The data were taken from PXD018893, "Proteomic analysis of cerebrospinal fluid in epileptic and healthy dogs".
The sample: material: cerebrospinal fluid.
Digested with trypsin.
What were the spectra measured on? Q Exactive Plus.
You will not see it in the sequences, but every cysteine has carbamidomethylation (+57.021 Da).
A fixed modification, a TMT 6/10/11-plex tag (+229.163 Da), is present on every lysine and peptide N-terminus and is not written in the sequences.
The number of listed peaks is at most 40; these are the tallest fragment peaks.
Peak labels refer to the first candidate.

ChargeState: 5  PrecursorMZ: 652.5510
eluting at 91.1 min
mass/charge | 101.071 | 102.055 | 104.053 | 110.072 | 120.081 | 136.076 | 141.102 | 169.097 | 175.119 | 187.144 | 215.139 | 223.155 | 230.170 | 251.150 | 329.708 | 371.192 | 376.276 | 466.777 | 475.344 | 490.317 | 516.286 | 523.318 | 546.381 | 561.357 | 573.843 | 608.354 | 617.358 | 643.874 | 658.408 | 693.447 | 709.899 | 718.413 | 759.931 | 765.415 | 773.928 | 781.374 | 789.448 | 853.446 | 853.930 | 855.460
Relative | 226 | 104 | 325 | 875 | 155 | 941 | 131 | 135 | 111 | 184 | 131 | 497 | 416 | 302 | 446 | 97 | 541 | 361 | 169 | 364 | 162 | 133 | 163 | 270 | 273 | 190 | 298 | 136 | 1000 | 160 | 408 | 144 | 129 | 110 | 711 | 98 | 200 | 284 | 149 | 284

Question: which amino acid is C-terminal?
Residue: lysine (K).

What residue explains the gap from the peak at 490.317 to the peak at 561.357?
Subtraction gives 71.040, which matches the residue mass of alanine (A) (71.037).

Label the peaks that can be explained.
| m/z | ion |
|---|---|
| 376.276 | y1 +K |
| 490.317 | y2 +N |
| 561.357 | y3 +A |
| 658.408 | y4 +P |
| 329.708 | y4 2+ |
| 789.448 | y5 +M |
| 466.777 | b4 2+ |
| 523.318 | b5 2+ +L |
| 573.843 | b6 2+ +T |
| 617.358 | b7 2+ +S |
| 709.899 | b9 2+ +AN |
| 773.928 | b10 2+ +Q |
| 855.460 | b11 2+ +Y |
| 608.354 | b7-H2O 2+ |
| 643.874 | b8-H2O 2+ |
| 765.415 | b10-NH3 2+ |
| 141.102 | int(PA-CO) |
| 169.097 | int(PA) |
| 187.144 | int(LT-CO) |
| 215.139 | int(LT) |
| 101.071 | immonium Q |
| 102.055 | immonium E |
| 104.053 | immonium M |
| 136.076 | immonium Y |
| 230.170 | tag ion |

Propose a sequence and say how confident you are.
EKTDLTSANQYMSTVTIQMPANK
Estimated confidence: firm, 99%
Competing matches: -